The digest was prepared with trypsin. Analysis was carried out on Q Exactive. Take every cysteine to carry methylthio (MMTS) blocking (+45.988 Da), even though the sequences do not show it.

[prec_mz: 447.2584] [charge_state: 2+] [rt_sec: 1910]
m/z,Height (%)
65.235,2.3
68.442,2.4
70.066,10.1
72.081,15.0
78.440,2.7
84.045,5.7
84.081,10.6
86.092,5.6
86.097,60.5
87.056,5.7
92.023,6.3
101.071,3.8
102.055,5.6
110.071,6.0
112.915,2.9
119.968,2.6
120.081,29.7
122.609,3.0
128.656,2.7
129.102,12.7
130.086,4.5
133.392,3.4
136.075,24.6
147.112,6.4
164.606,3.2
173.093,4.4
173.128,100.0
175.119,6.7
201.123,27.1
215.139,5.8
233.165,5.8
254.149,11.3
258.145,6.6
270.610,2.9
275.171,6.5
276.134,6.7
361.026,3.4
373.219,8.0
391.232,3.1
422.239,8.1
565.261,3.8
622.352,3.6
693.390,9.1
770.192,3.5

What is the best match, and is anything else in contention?
SLATVFQK 0.99

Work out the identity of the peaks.
a2 = 173.128 | Imm-L/I = 86.097 | Imm-F = 120.081 | b2 = 201.123 | Imm-V = 72.081 | y1-H2O = 129.102 | b3-H2O = 254.149 | Imm-K-NH3 = 84.081 | y6 = 693.390 | y3 = 422.239 | int FQ = 276.134 | y2-NH3 = 258.145 | y2 = 275.171 | y1 = 147.112 | Imm-Q-NH3 = 84.045 | y1-NH3 = 130.086 | int AT = 173.093 | Imm-Q = 101.071 | y5 = 622.352

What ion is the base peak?
The ion observed at m/z 173.128 is a2. It represents the first 2 residues (SL), charge 1+, minus CO.

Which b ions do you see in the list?
b2.